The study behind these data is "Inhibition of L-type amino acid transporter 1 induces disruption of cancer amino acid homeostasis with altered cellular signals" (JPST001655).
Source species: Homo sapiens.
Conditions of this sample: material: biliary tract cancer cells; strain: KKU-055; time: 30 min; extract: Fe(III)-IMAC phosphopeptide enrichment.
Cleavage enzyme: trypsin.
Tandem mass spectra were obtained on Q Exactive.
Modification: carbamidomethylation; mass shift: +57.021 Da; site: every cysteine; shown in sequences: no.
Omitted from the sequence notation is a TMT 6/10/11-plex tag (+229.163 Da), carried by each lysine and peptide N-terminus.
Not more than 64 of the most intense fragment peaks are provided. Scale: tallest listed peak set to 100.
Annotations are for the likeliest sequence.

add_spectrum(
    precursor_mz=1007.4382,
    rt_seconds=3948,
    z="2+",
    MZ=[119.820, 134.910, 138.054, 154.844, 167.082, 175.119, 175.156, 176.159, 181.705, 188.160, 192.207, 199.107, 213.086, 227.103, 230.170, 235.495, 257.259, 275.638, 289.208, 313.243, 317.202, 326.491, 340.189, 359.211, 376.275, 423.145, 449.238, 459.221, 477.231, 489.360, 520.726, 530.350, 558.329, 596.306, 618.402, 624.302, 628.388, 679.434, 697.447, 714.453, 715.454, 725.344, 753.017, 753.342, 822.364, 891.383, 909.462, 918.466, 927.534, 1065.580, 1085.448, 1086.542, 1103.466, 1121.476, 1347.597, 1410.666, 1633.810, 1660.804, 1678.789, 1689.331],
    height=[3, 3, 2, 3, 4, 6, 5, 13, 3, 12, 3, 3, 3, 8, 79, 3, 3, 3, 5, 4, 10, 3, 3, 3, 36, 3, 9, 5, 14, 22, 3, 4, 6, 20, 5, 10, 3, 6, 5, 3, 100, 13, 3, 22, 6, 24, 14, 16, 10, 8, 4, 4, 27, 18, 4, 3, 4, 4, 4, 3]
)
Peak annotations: 376.275 is y1 +K; 489.360 is y2 +L; 618.402 is y3 +E; 715.454 is y4 +P; 927.534 is y6 +PD; 317.202 is b1 +S; 477.231 is b2 +C; 624.302 is b3 +F; 753.342 is b4 +E; 697.447 is y4-H2O; 459.221 is b2-H2O; 822.364 is b5-H3PO4; 289.208 is a1; 449.238 is a2; 596.306 is a3; 725.344 is a4; 199.107 is int PE-CO; 213.086 is int PD; 227.103 is int PE; 340.189 is int PEL; 230.170 is whole tag
Candidates, best first:
* SCFES[Phospho]S[Phospho]PDPELK [99%]
Molecular formula: C75[13C]8H132N16[15N]2O33P2S
Calculated monoisotopic mass: 2012.8609 Da
Mass error: +0.5 ppm
Matched intensity: 62%
Backbone bonds with an ion: 9 of 11
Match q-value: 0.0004
From protein: Serine/arginine repetitive matrix protein 2 (SRRM2, Q9UQ35)